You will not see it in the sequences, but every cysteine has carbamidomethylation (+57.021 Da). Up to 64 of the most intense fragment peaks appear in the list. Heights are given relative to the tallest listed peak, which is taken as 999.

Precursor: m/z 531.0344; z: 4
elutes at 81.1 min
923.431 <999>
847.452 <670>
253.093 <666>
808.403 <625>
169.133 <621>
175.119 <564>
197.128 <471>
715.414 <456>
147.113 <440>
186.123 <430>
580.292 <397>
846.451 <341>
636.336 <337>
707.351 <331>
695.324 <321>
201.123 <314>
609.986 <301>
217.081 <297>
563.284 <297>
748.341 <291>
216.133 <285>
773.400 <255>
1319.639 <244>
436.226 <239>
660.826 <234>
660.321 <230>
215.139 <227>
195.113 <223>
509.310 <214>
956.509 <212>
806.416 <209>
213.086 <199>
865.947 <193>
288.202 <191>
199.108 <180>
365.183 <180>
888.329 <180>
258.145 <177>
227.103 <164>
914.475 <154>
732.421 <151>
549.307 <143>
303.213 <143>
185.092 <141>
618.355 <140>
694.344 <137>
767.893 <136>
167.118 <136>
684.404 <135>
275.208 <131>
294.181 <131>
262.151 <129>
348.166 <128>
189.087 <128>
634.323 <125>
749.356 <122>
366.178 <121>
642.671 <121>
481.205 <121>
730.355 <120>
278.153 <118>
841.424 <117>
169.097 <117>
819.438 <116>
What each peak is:
y1 +K	147.113
y2 +M	278.153
y3 +S	365.183
y4 +A	436.226
y5 +L	549.307
y6 +S	636.336
y7 +H	773.400
y12	1319.639
y12²⁺	660.321
y14²⁺ +SK	767.893
y16²⁺ +PV	865.947
y17²⁺ +P	914.475
y17³⁺	609.986
b2 +VP	197.128
b3 +P	294.181
a2	169.133
int. PPVSK	509.310
y12²⁺ 13C	660.826
Suggested sequence: VPPPPVSKPSFSQHSLASMK - very high, 99%
Modifications: none
Precursor error: -0.2 ppm
Organism: Mus musculus
Neutral mass: 2120.108 Da

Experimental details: Sample species: Mus musculus. Sample conditions: material: whole brain lysate immunoprecipitate; treatment: anti-Gαo IP, GDP; dose: 100 µM nucleotide; extract: gel plug in-gel tryptic digest. The protease here was trypsin. Acquired on Q Exactive Plus.